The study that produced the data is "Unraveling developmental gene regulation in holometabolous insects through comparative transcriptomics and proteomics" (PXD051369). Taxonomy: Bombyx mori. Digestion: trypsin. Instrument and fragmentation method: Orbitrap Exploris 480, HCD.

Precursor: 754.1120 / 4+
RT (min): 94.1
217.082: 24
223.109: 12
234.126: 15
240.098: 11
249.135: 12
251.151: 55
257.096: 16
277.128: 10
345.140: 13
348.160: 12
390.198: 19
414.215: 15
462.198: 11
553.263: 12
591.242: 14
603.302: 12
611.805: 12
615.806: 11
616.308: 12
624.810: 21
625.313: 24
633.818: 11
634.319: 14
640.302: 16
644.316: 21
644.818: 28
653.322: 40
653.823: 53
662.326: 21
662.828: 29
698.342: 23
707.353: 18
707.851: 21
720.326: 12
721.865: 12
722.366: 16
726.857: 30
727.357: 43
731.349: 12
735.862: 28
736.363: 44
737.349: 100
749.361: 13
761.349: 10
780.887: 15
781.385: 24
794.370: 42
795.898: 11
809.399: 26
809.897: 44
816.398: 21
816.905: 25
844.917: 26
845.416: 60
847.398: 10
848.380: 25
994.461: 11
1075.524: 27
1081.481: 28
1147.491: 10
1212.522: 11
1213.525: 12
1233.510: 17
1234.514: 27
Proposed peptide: LHYIGH(cam)SQGATTFFALMSEQPSYNEK
Chance of being right: 0.65
Other candidates: something unlisted (confidence 0.35)
Precursor neutral mass: 3012.419 Da
Peak labels: 737.35 y6, 251.15 b2, 653.82 b12-18^2 iso1, 736.36 b13^2 iso1, 809.90 b14^2 iso1, 727.36 b13-18^2 iso1, 653.32 b12-18^2, 726.86 b13-18^2, 662.83 b12^2 iso1, 1081.48 y9, 735.86 b13^2, 844.92 b15^2, 809.40 b14^2, 848.38 y7-17, 217.08 int. SE, 662.33 b12^2, 390.20 y3, 640.30 y5, 414.22 b3, 591.24 int. PSYNE, 345.14 int. SEQ, 1213.53 y10 iso1, 553.26 y4, 611.81 b11^2, 720.33 y6-17, 1212.52 y10, 462.20 int. PSYN, 847.40 y7-18